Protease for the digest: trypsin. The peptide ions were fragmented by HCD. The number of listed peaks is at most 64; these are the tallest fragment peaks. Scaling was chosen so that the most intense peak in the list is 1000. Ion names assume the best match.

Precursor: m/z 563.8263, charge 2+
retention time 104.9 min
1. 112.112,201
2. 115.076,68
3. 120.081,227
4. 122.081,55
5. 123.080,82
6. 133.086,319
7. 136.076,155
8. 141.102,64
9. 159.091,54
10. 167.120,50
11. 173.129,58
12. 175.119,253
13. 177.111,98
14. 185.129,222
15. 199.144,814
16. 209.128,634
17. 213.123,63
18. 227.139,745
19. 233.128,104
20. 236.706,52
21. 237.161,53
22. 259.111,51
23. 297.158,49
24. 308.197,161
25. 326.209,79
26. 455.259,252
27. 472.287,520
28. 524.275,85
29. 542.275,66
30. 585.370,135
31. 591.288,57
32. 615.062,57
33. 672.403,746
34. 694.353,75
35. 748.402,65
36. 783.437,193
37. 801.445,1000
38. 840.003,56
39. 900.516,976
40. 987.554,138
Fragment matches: 175.12 is y1 +R | 472.29 is y4 +PSL | 585.37 is y5 +I | 672.40 is y6 +S | 801.45 is y7 +E | 900.52 is y8 +V | 987.55 is y9 +S | 227.14 is b2 +[Delta:H(2)C(2)]-IS | 326.21 is b3 +V | 542.28 is b5 +ES | 783.44 is y7-H2O | 209.13 is b2-H2O | 308.20 is b3-H2O | 524.28 is b5-H2O | 112.11 is a1 | 199.14 is a2
Match: [Delta:H(2)C(2)]-ISVESIPSLR
Confidence in the match: fairly confident
Monoisotopic mass: 1125.6394 Da; Precursor mass error: -1.2 ppm; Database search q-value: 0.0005; Measured neutral mass: 1125.638 Da; Order taken from the database: P7-L9